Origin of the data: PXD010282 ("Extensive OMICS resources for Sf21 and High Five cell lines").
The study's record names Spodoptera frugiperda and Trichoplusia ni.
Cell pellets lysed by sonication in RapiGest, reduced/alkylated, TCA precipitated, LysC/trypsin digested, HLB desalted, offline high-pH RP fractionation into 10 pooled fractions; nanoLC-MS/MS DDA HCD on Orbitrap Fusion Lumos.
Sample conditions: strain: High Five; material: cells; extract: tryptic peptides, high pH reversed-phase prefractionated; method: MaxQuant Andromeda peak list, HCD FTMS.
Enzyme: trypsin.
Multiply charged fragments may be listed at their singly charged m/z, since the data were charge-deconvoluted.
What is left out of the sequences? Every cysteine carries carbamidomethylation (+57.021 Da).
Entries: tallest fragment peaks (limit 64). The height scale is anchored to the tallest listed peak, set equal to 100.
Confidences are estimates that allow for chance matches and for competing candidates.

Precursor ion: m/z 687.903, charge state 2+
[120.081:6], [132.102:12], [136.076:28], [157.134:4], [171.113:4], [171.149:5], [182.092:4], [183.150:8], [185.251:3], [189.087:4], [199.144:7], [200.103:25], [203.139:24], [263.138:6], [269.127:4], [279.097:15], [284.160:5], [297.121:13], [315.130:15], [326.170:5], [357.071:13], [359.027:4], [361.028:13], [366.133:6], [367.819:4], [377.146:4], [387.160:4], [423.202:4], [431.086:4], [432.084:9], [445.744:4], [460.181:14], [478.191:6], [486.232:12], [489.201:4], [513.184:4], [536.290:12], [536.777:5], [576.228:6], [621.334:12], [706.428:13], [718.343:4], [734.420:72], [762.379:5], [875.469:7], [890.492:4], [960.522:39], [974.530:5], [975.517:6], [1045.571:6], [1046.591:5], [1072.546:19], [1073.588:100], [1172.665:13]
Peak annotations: 132.102 y1 | 171.113 int GI | 171.149 a2 | 199.144 b2 | 203.139 y2 | 423.202 int GIDH | 621.334 b6 | 706.428 a7 | 734.420 b7 | 960.522 b9 | 1073.588 b10 | 1172.665 b11
Ranking:
1. VVGIDHIPELVAL (prob. 99%)
Molecular formula: C64H107N15O18 | Monoisotopic mass: 1373.7919 Da | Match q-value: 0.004 | Observed mass: 1373.791 Da